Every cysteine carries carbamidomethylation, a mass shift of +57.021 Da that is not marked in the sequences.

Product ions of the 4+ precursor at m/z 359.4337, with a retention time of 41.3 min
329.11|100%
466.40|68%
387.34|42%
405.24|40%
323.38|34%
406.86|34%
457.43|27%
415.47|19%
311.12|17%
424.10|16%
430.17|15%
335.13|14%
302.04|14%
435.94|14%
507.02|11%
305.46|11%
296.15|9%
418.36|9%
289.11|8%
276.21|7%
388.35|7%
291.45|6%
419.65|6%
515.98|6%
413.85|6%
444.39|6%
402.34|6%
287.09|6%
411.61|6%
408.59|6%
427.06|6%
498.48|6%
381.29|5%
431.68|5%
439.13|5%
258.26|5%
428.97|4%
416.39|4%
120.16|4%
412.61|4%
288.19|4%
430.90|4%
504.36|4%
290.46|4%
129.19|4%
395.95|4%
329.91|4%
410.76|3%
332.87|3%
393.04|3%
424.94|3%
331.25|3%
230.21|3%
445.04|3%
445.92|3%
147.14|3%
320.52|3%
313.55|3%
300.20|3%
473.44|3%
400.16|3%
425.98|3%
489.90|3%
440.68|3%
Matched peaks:
y1	147.14
y2	276.21
y3	405.24
y4	504.36
b8²⁺	466.40
b10³⁺	387.34
b7-H2O²⁺	406.86
b8-H2O²⁺	457.43
b9-H2O²⁺	507.02
y11³⁺ or b11³⁺	430.17
Candidate peptides:
- FGHGRFQTVEEK: 98%
PTMs: none
Calculated monoisotopic mass: 1433.7052 Da
Precursor error: +0.4 ppm
Intensity explained: 36%
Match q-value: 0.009
Stretches of unproven order: F1-T8

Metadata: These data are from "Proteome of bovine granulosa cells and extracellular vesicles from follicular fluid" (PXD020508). The sample was obtained from Bos taurus. Experimental condition: material: follicular fluid extracellular vesicles; setting: small antral follicles 3-6 mm; extract: SDS-PAGE 10 bands, in-gel trypsin digest. The peptides come from proteins digested with trypsin. Analysis was carried out on LTQ Orbitrap Velos. Fragment masses are of low resolution, good to about 0.5 m/z.